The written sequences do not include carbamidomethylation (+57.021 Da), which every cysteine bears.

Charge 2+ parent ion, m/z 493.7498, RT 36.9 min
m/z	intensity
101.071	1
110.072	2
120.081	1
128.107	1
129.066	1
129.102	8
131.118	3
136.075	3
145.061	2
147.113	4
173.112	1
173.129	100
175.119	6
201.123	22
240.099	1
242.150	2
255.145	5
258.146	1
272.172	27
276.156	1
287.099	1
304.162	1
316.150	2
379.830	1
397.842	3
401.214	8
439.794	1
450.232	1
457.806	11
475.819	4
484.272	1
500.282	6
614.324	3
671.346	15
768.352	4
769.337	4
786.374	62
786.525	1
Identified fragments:
mz,ion
175.12,y1 +R
272.17,y2 +P
401.21,y3 +E
500.28,y4 +V
614.32,y5 +N
671.35,y6 +G
786.37,y7 +N[Deamidated]
450.23,y8^2+ +L
201.12,b2 +SL
316.15,b3 +N[Deamidated]
255.15,y2-NH3
173.13,a2
287.10,internal-N[Deamidated]GN
Top hit: SLN[Deamidated]GNVEPR
Estimated probability: 0.99
Modifications: deamidation on N3 | Elemental formula: C40H67N13O16 | Monoisotopic mass: 985.4829 Da | Precursor error: +2.2 ppm | Matched intensity: 80% | Bonds covered: 8 of 8 | Protein match: Isoform 3 of Autotaxin (Enpp2, Q9R1E6-3) | Organism: Mus musculus | Neutral mass: 985.485 Da | Order not shown by the fragments: none

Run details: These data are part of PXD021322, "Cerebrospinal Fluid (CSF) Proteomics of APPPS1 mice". The biological material was derived from Mus musculus. Recorded for this sample: material: cerebrospinal fluid; time: adult. The protease used was trypsin. Data were collected with HCD fragmentation on Q Exactive.